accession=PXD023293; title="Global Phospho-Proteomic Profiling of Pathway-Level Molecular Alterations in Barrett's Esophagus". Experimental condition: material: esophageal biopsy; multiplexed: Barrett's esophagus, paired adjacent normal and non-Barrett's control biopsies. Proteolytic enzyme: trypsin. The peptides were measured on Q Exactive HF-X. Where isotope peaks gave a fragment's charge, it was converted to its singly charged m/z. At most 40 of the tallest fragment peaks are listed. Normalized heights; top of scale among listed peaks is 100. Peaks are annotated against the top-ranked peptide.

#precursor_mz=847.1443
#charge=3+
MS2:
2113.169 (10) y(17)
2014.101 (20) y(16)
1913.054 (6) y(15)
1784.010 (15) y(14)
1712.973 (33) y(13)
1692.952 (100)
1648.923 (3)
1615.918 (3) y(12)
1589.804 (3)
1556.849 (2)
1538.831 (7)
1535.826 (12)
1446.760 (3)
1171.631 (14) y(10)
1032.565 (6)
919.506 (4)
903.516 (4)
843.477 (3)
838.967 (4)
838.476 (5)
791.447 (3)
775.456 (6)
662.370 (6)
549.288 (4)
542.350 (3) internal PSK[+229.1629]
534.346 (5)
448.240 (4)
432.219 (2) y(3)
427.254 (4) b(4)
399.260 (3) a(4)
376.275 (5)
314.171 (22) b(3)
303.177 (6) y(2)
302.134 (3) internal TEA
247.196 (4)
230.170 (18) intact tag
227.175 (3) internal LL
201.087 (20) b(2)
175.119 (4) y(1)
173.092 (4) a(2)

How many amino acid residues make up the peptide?
21 residues.

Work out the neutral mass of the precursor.
Applying (m/z − 1.00728) × 3 yields 2538.411 Da.

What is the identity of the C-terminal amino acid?
Arginine, symbol R.

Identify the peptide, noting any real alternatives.
  AELLVTEAPSK[+229.1629]PITVTVEEQR, 99%

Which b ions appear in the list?
b2, b3 and b4.

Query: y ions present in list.
y1, y2, y3, y10, y12, y13, y14, y15, y16 and y17.

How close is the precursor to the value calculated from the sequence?
Against the calculated m/z of 847.1442, the error is +0.1 ppm.